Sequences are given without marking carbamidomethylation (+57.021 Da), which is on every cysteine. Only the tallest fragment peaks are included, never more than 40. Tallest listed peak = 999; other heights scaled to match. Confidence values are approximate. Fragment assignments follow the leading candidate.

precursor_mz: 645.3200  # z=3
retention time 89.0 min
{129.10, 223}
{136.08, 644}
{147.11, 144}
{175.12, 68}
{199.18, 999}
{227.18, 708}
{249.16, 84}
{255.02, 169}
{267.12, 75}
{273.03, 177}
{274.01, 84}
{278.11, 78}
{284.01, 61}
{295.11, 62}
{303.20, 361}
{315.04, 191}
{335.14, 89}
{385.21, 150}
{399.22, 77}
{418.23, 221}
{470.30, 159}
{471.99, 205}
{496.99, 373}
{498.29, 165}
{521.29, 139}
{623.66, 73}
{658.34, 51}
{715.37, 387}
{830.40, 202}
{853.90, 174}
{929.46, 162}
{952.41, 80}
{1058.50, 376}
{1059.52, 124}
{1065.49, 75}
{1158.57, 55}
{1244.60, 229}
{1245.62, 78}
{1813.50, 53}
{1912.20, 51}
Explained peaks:
mz,ion
147.11,y1
521.29,y4
658.34,y5
715.37,y6
830.40,y7
929.46,y8
1058.50,y9
1244.60,y11
227.18,b2
129.10,y1-H2O
199.18,a2
136.08,Y immonium
Assignment: ILYN[+0.9840]GQSVEVDGHSMRK
Confidence: 0.65
Alternative assignments: ILYNGQSVEVDGHSMRK via the M+1 peak, probability 0.20; ILYNGQ[+0.9840]SVEVDGHSMRK, probability 0.15
From protein: Receptor-type tyrosine-protein phosphatase F (PTPRF, P10586)

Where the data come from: Origin (species): Homo sapiens. Conditions of this sample: strain: HEK293T; material: cells; method: Q Exactive, data-dependent MS/MS. The proteins underwent trypsin digestion. Ions fragmented via HCD.